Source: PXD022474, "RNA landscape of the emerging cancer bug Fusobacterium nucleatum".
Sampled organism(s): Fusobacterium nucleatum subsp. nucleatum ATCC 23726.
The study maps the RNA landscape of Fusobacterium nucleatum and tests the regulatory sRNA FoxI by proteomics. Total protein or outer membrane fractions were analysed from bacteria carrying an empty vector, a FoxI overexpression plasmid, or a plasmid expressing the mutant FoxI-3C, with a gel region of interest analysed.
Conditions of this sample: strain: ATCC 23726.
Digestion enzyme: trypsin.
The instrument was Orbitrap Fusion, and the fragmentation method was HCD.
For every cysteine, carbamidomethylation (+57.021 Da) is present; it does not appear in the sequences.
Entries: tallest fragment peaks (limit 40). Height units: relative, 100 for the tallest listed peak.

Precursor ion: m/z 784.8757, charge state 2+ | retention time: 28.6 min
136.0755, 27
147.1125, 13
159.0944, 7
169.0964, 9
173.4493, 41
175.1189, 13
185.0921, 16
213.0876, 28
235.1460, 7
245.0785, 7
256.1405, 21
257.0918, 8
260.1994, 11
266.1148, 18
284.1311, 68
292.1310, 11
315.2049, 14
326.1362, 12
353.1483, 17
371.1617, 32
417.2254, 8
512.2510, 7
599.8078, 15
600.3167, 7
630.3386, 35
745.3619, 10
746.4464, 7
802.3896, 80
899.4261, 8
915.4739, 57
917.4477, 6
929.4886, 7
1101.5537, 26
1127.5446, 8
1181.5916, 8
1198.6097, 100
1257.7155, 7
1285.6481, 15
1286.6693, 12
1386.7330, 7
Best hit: DPASPWLGDNVNAGR
Certainty: firm
Elemental formula: C67H101N21O23 | Monoisotopic mass: 1567.7379 Da | Precursor error: -0.7 ppm | Backbone bonds with an ion: 10 of 14 | From protein: Major outer membrane protein (HMPREF0397_1003, D5RCR8) | Residues: 79-93 | Measured neutral mass: 1567.737 Da | Termini: one end was not made by the enzyme | Order not shown by the fragments: D1-P2, N10-V11, N12-G14
Fragment assignments:
175.12,y(1)
417.23,y(4)
630.34,y(6)
745.36,y(7)
802.39,y(8)
915.47,y(9)
1101.55,y(10)
1198.61,y(11)
599.81,y(11)^2
1285.65,y(12)
213.09,b(2)
371.16,b(4)
1181.59,y(11)-17
266.11,b(3)-18
353.15,b(4)-18
185.09,a(2)
159.09,W immonium